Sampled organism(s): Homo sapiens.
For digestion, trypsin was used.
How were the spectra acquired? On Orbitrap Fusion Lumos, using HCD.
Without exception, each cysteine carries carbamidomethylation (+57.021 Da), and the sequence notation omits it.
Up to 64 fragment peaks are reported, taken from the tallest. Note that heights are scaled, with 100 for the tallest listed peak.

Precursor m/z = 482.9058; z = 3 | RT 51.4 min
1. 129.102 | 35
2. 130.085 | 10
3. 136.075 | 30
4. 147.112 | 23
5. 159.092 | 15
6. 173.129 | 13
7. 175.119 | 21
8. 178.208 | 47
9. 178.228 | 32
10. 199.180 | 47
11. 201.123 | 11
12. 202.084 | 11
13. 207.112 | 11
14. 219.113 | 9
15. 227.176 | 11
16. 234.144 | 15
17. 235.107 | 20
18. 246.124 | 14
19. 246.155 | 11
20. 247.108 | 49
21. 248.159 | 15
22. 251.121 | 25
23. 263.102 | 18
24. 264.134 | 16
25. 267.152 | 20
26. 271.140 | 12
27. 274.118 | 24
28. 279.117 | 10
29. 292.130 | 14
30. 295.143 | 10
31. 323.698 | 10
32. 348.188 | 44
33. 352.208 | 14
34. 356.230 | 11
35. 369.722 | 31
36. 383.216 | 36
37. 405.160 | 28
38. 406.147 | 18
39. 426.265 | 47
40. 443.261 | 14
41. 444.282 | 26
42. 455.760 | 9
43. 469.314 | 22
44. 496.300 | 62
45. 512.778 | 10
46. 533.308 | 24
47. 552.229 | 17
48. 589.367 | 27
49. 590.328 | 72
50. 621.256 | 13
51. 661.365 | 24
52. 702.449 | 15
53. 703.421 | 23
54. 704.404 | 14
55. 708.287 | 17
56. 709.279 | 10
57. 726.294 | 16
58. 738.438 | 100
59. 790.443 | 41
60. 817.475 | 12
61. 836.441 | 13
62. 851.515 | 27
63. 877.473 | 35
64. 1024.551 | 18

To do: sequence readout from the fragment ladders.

Taking the precursor at m/z 482.9058 with its charge of 3+, we get a neutral mass of 1445.696 Da.

The y-ion series, read from the C-terminus, with a start of 19.018 (water plus a proton):
y1 147.112: +128.094 = K
y2 234.144: +87.032 = S
y3 348.188: +114.044 = N
y(n) 590.328: +242.140 = possibly E + L/I, or K + N (order not shown)
y(n) 703.421: +113.093 = L/I
y(n) 790.443: +87.022 = S
y(n) 877.473: +87.030 = S
y(n) 1024.551: +147.078 = F
Gap from the last y ion to MH+: 422.15 = an unread stretch

Together the steps give <422.15>FSSL<242.140>NSK, with each open stretch written as its mass. Leu and Ile weigh the same, so both are written L.

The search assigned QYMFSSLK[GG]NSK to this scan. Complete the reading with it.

422.15 Da is QYM, whose residues add up to 422.162.
242.140 Da is K[GG], whose residues add up to 242.138.
Calculated mass 1445.697 Da; observed 1445.696 Da.

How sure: very high
Ion assignments: 147.112 [y1+], 234.144 [y2+], 348.188 [y3+], 590.328 [y4+], 703.421 [y5+], 352.208 [y5++], 790.443 [y6+], 877.473 [y7+], 1024.551 [y8+], 512.778 [y8++], 292.130 [b2+], 129.102 [y1-H2O+], 130.085 [y1-NH3+], 274.118 [b2-H2O+], 405.160 [b3-H2O+], 406.147 [b3-NH3+], 552.229 [b4-H2O+], 726.294 [b6-H2O+], 264.134 [a2+], 443.261 [int(SLK[GG])], 136.075 [immonium Y]